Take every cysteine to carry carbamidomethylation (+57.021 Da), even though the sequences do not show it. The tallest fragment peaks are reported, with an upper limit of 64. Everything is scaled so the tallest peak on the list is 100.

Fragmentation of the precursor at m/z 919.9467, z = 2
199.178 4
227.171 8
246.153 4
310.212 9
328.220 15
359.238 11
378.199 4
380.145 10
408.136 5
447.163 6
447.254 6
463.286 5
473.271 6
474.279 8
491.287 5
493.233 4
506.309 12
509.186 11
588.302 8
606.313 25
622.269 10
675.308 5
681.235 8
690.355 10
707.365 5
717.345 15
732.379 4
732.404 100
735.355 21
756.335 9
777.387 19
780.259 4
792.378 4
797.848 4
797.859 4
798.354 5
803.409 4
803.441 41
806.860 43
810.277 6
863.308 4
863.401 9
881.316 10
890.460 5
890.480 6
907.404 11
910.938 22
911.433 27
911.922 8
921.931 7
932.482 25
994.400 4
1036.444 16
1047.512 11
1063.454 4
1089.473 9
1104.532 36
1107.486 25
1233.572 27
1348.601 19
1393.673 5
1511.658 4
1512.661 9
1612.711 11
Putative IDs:
1. IITYDEGDEAPEFLAR (prob. 99%)
Calculated monoisotopic mass: 1837.8734 Da
Precursor mass error: +3.0 ppm
Bonds covered: 13 of 15
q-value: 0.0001
Taxon: Candidatus Lokiarchaeum
Labelled peaks:
199.178 4 a2
227.171 8 n/a
246.153 4 y2
310.212 9 b3-H2O
328.220 15 b3
359.238 11 y3
378.199 4 internal ITY
380.145 10 internal TYD
408.136 5 n/a
447.163 6 n/a
447.254 6 n/a
463.286 5 n/a
473.271 6 b4-H2O
474.279 8 n/a
491.287 5 b4
493.233 4 internal ITYD
506.309 12 y4
509.186 11 internal TYDE
588.302 8 b5-H2O
606.313 25 b5
622.269 10 n/a
675.308 5 n/a
681.235 8 n/a
690.355 10 n/a
707.365 5 a6
717.345 15 b6-H2O
732.379 4 n/a
732.404 100 y6
735.355 21 b6
756.335 9 y13 2+
777.387 19 n/a
780.259 4 n/a
792.378 4 b7
797.848 4 n/a
797.859 4 y14-H2O 2+
798.354 5 y14-H2O 2+ isotope
803.409 4 n/a
803.441 41 y7
806.860 43 y14 2+
810.277 6 n/a
863.308 4 n/a
863.401 9 y15 2+
881.316 10 n/a
890.460 5 n/a
890.480 6 n/a
907.404 11 b8
910.938 22 p-H2O 2+
911.433 27 p-NH3 2+
911.922 8 n/a
921.931 7 n/a
932.482 25 y8
994.400 4 n/a
1036.444 16 b9
1047.512 11 y9
1063.454 4 n/a
1089.473 9 b10-H2O
1104.532 36 y10
1107.486 25 b10
1233.572 27 y11
1348.601 19 y12
1393.673 5 n/a
1511.658 4 y13
1512.661 9 n/a
1612.711 11 y14

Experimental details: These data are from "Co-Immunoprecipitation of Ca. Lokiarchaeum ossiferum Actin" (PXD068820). organism=Candidatus Lokiarchaeum ossiferum. Digestion of the proteins employed trypsin. Which instrument? timsTOF HT.